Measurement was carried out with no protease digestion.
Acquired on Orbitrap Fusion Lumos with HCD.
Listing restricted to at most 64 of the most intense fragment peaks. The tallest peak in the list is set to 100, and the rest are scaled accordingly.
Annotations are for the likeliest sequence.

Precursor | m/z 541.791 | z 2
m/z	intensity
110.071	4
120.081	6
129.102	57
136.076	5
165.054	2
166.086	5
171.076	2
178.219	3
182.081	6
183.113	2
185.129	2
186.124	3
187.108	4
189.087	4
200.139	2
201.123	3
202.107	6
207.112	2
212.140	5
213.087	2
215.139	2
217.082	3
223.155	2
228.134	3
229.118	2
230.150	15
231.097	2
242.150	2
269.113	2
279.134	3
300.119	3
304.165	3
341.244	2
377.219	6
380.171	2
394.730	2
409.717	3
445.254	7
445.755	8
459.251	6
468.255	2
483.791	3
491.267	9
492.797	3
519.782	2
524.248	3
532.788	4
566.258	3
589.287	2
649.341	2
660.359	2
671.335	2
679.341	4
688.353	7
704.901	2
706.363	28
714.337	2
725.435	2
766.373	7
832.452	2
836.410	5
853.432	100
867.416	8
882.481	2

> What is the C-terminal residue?
The residue is phenylalanine (F).

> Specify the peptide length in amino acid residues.
A total of 9 residues.

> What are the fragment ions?
imm. F	120.081
y1	166.086
b2-H2O	212.140
b2	230.150
b3	377.219
b7++	409.717
b8++	459.251
y8++	491.267
prec-H2O++	532.788
y5	649.341
y6	706.363
y7-NH3	836.410
y7	853.432

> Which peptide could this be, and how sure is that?
#1 TKFGNRNVF [very strong]

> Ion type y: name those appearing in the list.
y1, y5, y6, y7 and y8.

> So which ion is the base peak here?
It is y7 at m/z 853.432: the last 7 residues (FGNRNVF), charge 1+.